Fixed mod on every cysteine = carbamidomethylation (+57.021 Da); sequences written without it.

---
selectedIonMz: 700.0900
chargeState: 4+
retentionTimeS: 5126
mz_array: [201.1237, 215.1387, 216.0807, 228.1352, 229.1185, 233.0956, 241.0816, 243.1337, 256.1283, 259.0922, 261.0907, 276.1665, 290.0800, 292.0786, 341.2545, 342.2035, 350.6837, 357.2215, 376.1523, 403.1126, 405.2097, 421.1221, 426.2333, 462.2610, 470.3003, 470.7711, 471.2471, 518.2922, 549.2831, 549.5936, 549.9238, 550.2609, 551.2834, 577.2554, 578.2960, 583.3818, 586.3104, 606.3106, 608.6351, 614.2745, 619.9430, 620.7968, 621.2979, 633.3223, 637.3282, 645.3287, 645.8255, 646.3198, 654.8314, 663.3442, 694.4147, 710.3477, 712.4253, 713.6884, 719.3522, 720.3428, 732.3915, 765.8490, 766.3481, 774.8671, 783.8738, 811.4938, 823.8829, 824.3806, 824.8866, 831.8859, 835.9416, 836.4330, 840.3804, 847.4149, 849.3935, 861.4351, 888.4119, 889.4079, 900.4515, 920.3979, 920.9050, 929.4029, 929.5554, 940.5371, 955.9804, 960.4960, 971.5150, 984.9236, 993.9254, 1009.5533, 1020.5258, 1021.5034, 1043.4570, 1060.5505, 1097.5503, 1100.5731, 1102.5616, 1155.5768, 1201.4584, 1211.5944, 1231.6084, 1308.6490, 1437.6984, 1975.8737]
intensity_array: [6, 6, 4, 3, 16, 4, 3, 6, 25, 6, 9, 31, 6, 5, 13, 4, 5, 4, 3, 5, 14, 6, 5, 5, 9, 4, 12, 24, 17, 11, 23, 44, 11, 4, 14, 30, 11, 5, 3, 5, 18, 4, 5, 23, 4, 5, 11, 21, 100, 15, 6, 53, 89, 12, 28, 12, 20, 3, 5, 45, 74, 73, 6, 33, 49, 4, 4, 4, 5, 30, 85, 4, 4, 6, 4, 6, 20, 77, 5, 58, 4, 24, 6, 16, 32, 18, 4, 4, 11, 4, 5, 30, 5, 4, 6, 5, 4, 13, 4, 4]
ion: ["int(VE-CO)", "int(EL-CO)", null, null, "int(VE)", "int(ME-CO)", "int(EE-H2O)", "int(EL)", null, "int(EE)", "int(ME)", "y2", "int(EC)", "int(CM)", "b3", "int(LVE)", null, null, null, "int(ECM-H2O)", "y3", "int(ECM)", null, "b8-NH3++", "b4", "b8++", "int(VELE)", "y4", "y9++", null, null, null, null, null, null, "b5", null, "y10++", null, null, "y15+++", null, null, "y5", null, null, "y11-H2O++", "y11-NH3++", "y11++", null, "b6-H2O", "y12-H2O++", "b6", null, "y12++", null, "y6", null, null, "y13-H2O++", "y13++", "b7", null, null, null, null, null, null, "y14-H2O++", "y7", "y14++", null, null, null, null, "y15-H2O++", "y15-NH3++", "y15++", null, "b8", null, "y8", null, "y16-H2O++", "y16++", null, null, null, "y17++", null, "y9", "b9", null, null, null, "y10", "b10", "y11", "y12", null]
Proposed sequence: KLVELEVECMEEPNHLDVDLETR
Confidence: 99%
PTMs: only the fixed ones; Formula: C118H193N31O43S2; Calculated monoisotopic mass: 2796.3310 Da; Precursor error: -0.0 ppm; Share of listed intensity explained: 75%; Source protein: Chromodomain-helicase-DNA-binding protein 8 (CHD8, Q9HCK8); Species: Homo sapiens; Stretches of unproven order: K1-V3, T22-R23

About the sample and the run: Source species: Homo sapiens. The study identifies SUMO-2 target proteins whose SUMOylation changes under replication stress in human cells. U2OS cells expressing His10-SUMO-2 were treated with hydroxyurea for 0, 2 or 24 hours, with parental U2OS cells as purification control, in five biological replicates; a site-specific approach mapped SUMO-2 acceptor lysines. Experimental condition: strain: U2OS; extract: His10-SUMO-2 conjugate purification (denaturing). The digesting enzyme was trypsin. Acquired with HCD fragmentation.